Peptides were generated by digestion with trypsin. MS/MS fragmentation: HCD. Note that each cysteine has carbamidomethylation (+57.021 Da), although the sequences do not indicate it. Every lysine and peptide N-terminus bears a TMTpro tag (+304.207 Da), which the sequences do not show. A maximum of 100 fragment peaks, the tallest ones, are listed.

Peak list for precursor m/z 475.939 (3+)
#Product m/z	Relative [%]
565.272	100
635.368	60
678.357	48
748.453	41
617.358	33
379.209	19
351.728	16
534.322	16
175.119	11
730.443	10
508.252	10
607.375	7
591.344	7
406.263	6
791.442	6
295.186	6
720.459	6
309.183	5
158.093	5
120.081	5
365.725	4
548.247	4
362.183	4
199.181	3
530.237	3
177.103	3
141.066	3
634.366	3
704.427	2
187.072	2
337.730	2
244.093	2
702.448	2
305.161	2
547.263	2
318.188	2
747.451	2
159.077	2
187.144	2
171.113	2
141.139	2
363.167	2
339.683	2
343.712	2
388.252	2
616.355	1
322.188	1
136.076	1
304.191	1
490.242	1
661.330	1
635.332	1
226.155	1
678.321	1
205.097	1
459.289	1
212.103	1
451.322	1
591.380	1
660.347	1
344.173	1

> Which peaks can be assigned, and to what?
175.12 -> y1 +R, 322.19 -> y2 +F, 379.21 -> y3 +G, 508.25 -> y4 +E, 565.27 -> y5 +G, 678.36 -> y6 +L, 339.68 -> y6^2+, 791.44 -> y7 +L, 406.26 -> b1 +T, 534.32 -> b3 +AG, 635.37 -> b4 +T, 748.45 -> b5 +L, 158.09 -> y1-NH3, 305.16 -> y2-NH3, 362.18 -> y3-NH3, 490.24 -> y4-H2O, 547.26 -> y5-H2O, 548.25 -> y5-NH3, 660.35 -> y6-H2O, 661.33 -> y6-NH3, 459.29 -> b2-H2O, 617.36 -> b4-H2O, 730.44 -> b5-H2O, 607.38 -> a4, 720.46 -> a5, 141.07 -> int. GT-H2O, 159.08 -> int. GT, 171.11 -> int. LG, 177.10 -> int. GF-CO, 187.07 -> int. GE, 205.10 -> int. GF, 244.09 -> int. GEG, 120.08 -> immonium F

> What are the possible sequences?
  TAGTLLGEGFR | 99%

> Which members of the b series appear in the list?
b1, b3, b4 and b5.

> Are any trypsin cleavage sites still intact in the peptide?
No, none.